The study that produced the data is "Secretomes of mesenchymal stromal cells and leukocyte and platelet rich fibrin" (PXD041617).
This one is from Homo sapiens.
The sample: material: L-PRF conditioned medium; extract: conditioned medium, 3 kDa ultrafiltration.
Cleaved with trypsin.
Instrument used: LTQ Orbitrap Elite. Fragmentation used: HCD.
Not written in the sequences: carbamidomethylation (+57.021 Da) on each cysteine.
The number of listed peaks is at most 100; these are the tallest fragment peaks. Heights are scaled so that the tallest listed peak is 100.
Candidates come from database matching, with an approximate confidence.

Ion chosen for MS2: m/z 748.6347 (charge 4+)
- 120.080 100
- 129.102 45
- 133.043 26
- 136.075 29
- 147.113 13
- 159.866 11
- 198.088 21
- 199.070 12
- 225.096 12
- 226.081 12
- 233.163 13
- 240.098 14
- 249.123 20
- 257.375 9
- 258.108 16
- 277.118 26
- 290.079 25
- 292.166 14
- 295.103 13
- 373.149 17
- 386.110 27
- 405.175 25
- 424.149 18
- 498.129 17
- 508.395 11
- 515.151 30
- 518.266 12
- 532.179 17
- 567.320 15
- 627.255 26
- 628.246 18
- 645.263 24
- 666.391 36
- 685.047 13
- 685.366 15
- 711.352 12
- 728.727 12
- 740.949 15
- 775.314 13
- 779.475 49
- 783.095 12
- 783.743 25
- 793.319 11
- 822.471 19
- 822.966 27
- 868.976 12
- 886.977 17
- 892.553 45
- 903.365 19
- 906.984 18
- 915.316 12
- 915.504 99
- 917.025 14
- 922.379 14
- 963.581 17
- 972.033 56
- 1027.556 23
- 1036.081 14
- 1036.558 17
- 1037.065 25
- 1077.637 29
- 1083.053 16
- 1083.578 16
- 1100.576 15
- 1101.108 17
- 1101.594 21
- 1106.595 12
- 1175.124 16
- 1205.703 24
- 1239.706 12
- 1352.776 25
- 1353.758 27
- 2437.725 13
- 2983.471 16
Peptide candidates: {"QNCELFEQLGEYKFQNALLVRYTK": "99%"}
Modified residues: only the fixed ones | Elemental formula: C135H207N35O40S | Mass error: +4.6 ppm | Source protein: Albumin (ALB, P02768) | Measured neutral mass: 2990.510 Da | Stretches of unproven order: Q1-E4, R21-T23
Peak annotations: 120.080 F immonium, 129.102 y1-H2O, 133.043 C(cam) immonium, 136.075 Y immonium, 147.113 y1, 225.096 b2-H2O, 226.081 b2-NH3, 240.098 EQ-H2O internal, 249.123 FE-CO internal, 258.108 EQ internal, 277.118 FE internal, 290.079 CE internal, 292.166 YK internal, 386.110 b3-NH3, 405.175 FEQ internal, 515.151 b4-NH3, 532.179 b4, 567.320 y4, 627.255 b5-H2O, 628.246 b5-NH3, 645.263 b5, 666.391 y5, 740.949 y12++, 775.314 b6-NH3, 779.475 y6, 783.095 y19+++, 822.471 y13++, 822.966 y13++ isotope, 886.977 y14++, 892.553 y7, 903.365 b7-H2O, 906.984 y15-NH3++, 915.504 y15++, 963.581 y8, 972.033 y16++, 1027.556 y17-NH3++, 1036.081 y17++, 1077.637 y9, 1100.576 y18++, 1205.703 y10, 1352.776 y11